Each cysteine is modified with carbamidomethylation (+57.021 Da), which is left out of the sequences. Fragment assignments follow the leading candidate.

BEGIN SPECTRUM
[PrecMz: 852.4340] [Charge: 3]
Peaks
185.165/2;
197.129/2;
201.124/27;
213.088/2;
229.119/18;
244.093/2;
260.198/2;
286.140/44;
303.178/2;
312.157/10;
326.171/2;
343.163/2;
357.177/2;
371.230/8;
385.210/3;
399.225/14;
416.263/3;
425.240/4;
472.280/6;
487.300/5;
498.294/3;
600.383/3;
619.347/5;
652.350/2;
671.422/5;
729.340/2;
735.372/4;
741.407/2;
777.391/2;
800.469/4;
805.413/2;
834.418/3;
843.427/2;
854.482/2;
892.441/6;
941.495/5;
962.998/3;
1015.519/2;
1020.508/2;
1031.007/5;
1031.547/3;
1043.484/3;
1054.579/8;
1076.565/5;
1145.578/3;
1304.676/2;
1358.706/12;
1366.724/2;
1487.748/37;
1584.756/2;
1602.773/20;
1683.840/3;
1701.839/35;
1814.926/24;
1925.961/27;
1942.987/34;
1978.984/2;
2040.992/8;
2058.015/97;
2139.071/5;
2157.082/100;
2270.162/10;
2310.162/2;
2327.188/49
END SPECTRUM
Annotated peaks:
a2+: 201.124
b2+: 229.119
int DQ: 244.093
b3+: 286.140
y3+: 303.178
int VDQ: 343.163
int DQL: 357.177
a4+: 371.230
int GLVD: 385.210
b4+: 399.225
y4+: 416.263
y5+: 487.300
b5+: 498.294
y6+: 600.383
y7+: 671.422
y14-H2O++: 735.372
y8+: 800.469
y18-H2O++: 962.998
y19-H2O++: 1020.508
y11+: 1145.578
y13+: 1358.706
y14+: 1487.748
y15-H2O+: 1584.756
y15+: 1602.773
y16-H2O+: 1683.840
y16+: 1701.839
y17+: 1814.926
y18-NH3+: 1925.961
y18+: 1942.987
y19-NH3+: 2040.992
y19+: 2058.015
y20-H2O+: 2139.071
y20+: 2157.082
y21+: 2270.162
y22-NH3+: 2310.162
y22+: 2327.188
Proposed sequence: DLGLVDQLVDEGRDTEEALALAGR 99%
Elemental formula: C107H179N31O41; Theoretical neutral mass: 2554.2875 Da; Precursor mass error: -2.9 ppm; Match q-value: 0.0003; Observed mass: 2554.280 Da; Stretches of unproven order: D1-L2, G12-R13, D14-E16, A22-R24

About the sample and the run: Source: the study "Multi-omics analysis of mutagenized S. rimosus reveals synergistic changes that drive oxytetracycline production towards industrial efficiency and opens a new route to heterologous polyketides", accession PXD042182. The biological material was derived from Streptomyces rimosus subsp. rimosus. Experimental condition: material: cells. Digest: trypsin. Measurements were performed with Q Exactive HF as the instrument. Multiply charged fragments may be listed at their singly charged m/z, since the data were charge-deconvoluted.